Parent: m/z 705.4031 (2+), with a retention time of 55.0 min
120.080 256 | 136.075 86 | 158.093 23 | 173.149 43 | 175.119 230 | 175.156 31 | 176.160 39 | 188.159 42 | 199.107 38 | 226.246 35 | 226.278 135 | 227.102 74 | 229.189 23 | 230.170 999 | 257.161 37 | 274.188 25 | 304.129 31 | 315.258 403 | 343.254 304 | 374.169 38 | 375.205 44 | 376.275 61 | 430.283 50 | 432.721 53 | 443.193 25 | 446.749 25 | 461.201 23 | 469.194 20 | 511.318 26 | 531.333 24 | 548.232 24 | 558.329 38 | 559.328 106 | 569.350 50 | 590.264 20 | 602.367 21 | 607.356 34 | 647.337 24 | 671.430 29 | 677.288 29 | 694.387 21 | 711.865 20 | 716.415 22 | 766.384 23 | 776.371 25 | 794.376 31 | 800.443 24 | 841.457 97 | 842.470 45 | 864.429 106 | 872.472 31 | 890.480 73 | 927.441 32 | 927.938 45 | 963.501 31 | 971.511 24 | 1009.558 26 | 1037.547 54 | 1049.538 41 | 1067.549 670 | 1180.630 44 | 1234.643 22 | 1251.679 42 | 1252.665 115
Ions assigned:
175.119: y(1) +R
274.188: y(2) +V
607.356: y(5) +SFV
694.387: y(6) +S
841.457: y(7) +F
1067.549: y(9) +PE
343.254: b(1) +(tmt)-I
569.350: b(3) +PE
716.415: b(4) +F
890.480: b(6) +SS
1037.547: b(7) +F
158.093: y(1)-NH3
257.161: y(2)-NH3
1049.538: y(9)-H2O
872.472: b(6)-H2O
315.258: a(1)
1009.558: a(7)
199.107: int(PE-CO)
227.102: int(PE)
374.169: int(PEF)
461.201: int(PEFS)
548.232: int(PEFSS)
120.080: immonium F
230.170: intact tag
Interpretation: (tmt)-IPEFSSFVVR (prob. 0.99)
PTMs: a TMT 6/10/11-plex tag on the N-terminus | Calculated monoisotopic mass: 1408.7917 Da | Explained intensity: 68% | Cleavages seen: 8 of 9 | Order not shown by the fragments: P2-E3

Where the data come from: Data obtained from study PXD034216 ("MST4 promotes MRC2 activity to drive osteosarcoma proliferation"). Material from Homo sapiens was analysed. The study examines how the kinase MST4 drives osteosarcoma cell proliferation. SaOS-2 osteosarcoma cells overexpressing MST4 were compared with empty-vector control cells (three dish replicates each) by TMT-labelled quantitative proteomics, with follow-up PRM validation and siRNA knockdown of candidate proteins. The peptides result from digestion with trypsin. Tandem mass spectra were obtained on Orbitrap Fusion by means of HCD fragmentation.